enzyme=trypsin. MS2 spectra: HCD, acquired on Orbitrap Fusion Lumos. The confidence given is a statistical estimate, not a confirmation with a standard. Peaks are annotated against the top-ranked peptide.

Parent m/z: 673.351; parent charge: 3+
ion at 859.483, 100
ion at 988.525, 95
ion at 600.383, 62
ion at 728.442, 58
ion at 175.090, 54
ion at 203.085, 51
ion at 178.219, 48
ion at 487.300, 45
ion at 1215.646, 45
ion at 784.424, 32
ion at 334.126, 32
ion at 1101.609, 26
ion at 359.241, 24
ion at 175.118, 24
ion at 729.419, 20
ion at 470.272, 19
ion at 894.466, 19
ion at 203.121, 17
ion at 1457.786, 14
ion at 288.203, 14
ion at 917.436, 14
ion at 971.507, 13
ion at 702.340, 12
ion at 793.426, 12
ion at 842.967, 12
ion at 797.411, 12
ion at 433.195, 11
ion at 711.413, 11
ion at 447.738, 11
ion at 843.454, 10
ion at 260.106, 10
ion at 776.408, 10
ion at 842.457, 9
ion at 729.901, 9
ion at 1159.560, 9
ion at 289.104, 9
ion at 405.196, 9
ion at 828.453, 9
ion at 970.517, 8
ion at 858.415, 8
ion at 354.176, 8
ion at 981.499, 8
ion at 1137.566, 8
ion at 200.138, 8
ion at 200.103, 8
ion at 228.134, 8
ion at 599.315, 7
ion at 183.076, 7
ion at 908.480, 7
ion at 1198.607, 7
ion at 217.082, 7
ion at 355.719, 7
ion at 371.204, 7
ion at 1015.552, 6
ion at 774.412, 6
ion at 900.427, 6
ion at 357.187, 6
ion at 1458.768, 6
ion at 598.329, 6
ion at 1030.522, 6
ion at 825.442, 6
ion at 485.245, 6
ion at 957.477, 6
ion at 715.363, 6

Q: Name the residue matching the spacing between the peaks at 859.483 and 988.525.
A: gap=129.042; residue=glutamate (E); residue mass=129.043

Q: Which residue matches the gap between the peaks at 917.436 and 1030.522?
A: A residue mass of 113.084, that of leucine or isoleucine (L/I), matches the observed gap of 113.086.

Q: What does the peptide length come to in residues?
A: 16 amino acid residues.

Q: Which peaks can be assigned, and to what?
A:
859.483  y7
988.525  y8
600.383  y5
728.442  y6
175.090  a2
203.085  b2
487.300  y4
1215.646  y10
784.424  y12-H2O++
334.126  b3
1101.609  y9
359.241  y3
175.118  y1
470.272  y4-NH3
1457.786  y11
288.203  y2
917.436  b7
971.507  y8-NH3
793.426  y12++
842.967  y13++
433.195  b4
711.413  y6-NH3
260.106  internal MQ
842.457  y7-NH3
1159.560  b9
405.196  a4
970.517  y8-H2O
200.138  internal VQ-CO
200.103  internal QA
228.134  internal VQ
599.315  internal K(gg)NIE
908.480  y14++
371.204  internal QK(gg)
357.187  internal K(gg)N
598.329  internal QK(gg)NI
1030.522  b8
485.245  internal QK(gg)N

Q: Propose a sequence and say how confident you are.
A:
#1 AMMVQK(gg)NIEMQLQAIR	99%

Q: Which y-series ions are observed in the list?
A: y1, y2, y3, y4, y5, y6, y7, y8, y9, y10, y11, y12, y13 and y14.